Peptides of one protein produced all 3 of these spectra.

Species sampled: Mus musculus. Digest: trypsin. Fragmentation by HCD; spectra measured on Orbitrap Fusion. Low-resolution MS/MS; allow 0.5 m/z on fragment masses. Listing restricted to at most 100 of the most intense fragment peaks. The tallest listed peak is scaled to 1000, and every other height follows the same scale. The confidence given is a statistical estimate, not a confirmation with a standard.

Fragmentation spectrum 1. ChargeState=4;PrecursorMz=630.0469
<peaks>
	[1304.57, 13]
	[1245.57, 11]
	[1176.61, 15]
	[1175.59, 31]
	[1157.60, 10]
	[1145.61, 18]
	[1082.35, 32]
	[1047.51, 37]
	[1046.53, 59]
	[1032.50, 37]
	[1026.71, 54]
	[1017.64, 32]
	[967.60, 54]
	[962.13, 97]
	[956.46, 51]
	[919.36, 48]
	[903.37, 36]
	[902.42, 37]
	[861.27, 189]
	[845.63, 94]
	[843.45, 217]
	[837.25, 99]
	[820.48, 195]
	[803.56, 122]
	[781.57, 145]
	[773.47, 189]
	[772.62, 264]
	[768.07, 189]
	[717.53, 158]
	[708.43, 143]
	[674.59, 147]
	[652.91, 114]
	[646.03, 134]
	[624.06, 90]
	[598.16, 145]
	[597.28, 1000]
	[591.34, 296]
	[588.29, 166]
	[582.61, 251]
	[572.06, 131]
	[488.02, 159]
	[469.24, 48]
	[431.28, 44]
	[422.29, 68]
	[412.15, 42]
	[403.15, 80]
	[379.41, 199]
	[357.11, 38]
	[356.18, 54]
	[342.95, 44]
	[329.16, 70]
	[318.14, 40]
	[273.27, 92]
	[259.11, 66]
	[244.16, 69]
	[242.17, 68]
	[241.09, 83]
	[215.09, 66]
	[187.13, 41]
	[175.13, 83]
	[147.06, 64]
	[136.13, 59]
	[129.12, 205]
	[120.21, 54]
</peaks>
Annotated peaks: y1 (147.06), y7 (861.27), y7²⁺ (431.28), y9 (1046.53), y10 (1175.59), y10²⁺ (588.29), y11 (1304.57), y11²⁺ (652.91), y12²⁺ (717.53), y13²⁺ (781.57), y15²⁺ (902.42), b4 (488.02), b8 (956.46), y12-H2O²⁺ (708.43), a3 (329.16), y1-H2O or y2-H2O²⁺ (129.12), b7 or y7-H2O (843.45), y9 M+1 (1047.51), y10 M+1 (1176.61)
Ranked matches:
#1 IKDMPEELQEEEGQEDVNEKK 0.99

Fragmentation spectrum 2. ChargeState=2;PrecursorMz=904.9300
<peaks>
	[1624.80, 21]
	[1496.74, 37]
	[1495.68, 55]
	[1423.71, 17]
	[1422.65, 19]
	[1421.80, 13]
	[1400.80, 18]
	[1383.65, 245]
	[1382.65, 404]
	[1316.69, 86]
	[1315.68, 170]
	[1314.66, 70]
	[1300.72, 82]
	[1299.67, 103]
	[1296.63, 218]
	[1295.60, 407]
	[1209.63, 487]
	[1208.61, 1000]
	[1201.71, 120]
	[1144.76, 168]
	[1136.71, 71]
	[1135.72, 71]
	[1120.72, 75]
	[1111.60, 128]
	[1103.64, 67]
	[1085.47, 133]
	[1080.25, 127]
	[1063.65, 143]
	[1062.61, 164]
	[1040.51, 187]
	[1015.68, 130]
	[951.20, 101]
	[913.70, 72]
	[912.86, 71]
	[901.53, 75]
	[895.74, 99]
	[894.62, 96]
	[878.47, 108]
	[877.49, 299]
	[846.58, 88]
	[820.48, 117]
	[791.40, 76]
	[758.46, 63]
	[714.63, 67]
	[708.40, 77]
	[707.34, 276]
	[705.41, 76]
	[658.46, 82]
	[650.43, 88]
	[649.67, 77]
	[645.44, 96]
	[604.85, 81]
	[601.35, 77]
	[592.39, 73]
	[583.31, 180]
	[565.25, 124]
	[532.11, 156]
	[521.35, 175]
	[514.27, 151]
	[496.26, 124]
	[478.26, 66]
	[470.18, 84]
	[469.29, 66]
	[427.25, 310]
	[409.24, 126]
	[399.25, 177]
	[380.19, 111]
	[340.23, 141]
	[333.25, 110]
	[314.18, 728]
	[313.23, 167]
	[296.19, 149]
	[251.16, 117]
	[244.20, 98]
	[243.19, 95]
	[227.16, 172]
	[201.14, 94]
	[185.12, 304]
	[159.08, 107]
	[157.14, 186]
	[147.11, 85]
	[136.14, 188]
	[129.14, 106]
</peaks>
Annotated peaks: y1 (147.11), y2 (333.25), y4 (521.35), y5 (650.43), y6 (707.34), y7 (820.48), y8 (877.49), y9 (1040.51), y10 (1111.60), y11 (1208.61), y11²⁺ (604.85), y12 (1295.60), y13 (1382.65), y14 (1495.68), y15 (1624.80), b2 (185.12), b3 (314.18), b4 (427.25), b5 (514.27), b6 (601.35), y1-H2O (129.14), b3-H2O (296.19), b4-H2O (409.24), b5-H2O (496.26), b6-H2O (583.31), a2 (157.14), a4 (399.25), imm. Y (136.14), imm. W (159.08), y6 M+1 (708.40), y8 M+1 (878.47), y11 M+1 (1209.63), y12 M+1 (1296.63), y13 M+1 (1383.65), y14 M+1 (1496.74)
Ranked matches:
#1 SPELSSPAYGLGEGMWK 0.99

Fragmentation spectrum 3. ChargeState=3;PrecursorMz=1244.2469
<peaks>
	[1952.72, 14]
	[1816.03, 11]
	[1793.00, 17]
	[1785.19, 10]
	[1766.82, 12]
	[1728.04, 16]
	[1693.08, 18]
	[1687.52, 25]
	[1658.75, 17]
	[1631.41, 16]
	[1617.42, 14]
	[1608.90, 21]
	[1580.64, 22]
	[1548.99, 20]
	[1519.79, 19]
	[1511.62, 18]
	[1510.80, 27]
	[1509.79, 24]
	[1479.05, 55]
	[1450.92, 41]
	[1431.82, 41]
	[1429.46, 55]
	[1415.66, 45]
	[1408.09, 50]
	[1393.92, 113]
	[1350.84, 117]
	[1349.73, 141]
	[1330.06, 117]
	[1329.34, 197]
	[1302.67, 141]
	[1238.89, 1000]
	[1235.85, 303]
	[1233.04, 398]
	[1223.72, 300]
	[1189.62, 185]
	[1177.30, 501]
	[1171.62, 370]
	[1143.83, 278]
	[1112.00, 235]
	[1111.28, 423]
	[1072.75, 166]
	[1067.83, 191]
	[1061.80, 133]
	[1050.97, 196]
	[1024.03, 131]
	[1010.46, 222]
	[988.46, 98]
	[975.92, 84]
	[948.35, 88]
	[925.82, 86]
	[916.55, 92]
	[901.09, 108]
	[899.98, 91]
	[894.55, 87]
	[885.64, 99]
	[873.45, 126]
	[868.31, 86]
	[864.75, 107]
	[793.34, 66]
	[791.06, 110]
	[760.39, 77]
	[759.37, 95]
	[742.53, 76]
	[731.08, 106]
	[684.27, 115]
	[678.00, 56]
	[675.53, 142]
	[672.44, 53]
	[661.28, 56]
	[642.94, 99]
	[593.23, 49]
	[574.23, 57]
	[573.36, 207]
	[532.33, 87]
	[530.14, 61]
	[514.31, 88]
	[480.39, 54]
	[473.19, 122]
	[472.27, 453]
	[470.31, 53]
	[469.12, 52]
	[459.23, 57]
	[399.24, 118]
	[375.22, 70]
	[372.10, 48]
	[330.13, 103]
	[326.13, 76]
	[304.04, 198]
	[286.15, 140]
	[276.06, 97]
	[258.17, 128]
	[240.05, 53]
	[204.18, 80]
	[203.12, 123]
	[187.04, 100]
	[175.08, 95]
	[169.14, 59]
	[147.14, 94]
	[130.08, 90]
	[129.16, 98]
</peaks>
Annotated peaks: y1 (147.14), y2 (276.06), y3 (375.22), y4 (472.27), y5 (573.36), y6 (672.44), y7 (759.37), y8 (873.45), y9 (1010.46), y12 (1349.73), y12²⁺ (675.53), y14 (1580.64), y14²⁺ (791.06), y16²⁺ (899.98), y19²⁺ (1050.97), y24²⁺ (1329.34), y32³⁺ (1177.30), b2 (203.12), b3 (304.04), b5 (532.33), b6 (661.28), y1-H2O (129.16), y2-H2O (258.17), y7-NH3 (742.53), b3-H2O (286.15), b4-H2O (399.24), b5-H2O (514.31), a2 (175.08), b16²⁺ or y15²⁺ (864.75), y4 M+1 (473.19), y5 M+1 (574.23), y12 M+1 (1350.84)
Ranked matches:
#1 MATLDENGNQNEASRPGFAFCQPLEHNSVTPVEK 0.99

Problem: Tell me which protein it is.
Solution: Protein Shroom3 (Shroom3, Q9QXN0).